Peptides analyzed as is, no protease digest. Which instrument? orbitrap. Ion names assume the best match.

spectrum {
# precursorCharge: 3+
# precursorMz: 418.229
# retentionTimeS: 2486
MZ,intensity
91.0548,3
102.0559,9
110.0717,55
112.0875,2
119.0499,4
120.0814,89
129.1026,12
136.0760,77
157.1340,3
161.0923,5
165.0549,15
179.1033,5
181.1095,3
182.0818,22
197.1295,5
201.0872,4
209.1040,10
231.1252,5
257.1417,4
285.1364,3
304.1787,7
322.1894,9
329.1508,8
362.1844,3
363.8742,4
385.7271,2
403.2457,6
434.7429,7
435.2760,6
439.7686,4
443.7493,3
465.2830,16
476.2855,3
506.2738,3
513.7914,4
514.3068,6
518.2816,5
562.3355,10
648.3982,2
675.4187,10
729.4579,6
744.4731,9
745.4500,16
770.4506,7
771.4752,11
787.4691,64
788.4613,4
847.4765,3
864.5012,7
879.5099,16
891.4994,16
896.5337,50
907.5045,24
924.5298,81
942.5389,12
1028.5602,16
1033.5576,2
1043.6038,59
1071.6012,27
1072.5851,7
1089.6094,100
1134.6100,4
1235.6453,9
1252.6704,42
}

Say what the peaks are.
182.0818  y1 +Y
329.1508  y2 +F
891.4994  y6
1028.5602  y7 +H
362.1844  b3 +[Gln->pyro-Glu]-QIH
518.2816  b4 +R
787.4691  b6 +IR
924.5298  b7 +H
1071.6012  b8 +F
506.2738  y7-NH3^2+
770.4506  b6-NH3
385.7271  b6-NH3^2+
907.5045  b7-NH3
197.1295  a2
896.5337  a7
1043.6038  a8
1252.6704  p
257.1417  internal HF-CO
285.1364  internal HF
110.0717  imm. H
112.0875  imm. R-NH3
120.0814  imm. F
136.0760  imm. Y

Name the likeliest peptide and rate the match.
[Gln->pyro-Glu]-QIHRIRHFY
Match confidence: almost certain, 99%

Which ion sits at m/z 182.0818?
m/z 182.0818 corresponds to y1, i.e. the last residue (Y), charge 1+.